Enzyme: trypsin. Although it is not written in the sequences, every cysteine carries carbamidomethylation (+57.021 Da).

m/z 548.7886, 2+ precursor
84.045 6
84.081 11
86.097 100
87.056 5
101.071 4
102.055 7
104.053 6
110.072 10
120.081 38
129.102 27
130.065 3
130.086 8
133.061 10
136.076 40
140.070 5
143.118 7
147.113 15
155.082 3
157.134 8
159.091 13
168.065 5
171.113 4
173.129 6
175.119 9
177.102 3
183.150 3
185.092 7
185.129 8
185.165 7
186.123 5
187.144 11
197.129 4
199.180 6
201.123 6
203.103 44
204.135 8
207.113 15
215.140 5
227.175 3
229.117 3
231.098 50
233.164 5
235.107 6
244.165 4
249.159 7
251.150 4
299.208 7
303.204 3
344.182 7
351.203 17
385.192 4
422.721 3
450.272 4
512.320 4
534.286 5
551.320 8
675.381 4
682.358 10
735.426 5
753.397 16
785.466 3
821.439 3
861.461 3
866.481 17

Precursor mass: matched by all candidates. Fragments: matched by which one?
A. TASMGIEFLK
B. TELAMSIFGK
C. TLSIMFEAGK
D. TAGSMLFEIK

B, namely TELAMSIFGK. Compare the matched b and y ions: 1 for A, 9 for B, 3 for C and 1 for D.

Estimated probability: 99%
Labelled peaks: [(86.097, "Imm-L/I"), (231.098, "b_2"), (203.103, "a_2"), (120.081, "Imm-F"), (129.102, "y_1-H2O"), (351.203, "y_3"), (866.481, "y_8"), (753.397, "y_7"), (147.113, "y_1"), (84.081, "Imm-K-NH3"), (682.358, "y_6"), (130.086, "y_1-NH3"), (157.134, "internal LA-CO"), (551.320, "y_5"), (185.129, "internal LA"), (204.135, "y_2"), (102.055, "Imm-E"), (344.182, "b_3"), (104.053, "Imm-M"), (173.129, "internal SI-CO"), (84.045, "Imm-E-H2O"), (201.123, "internal SI"), (186.123, "y_2-H2O")]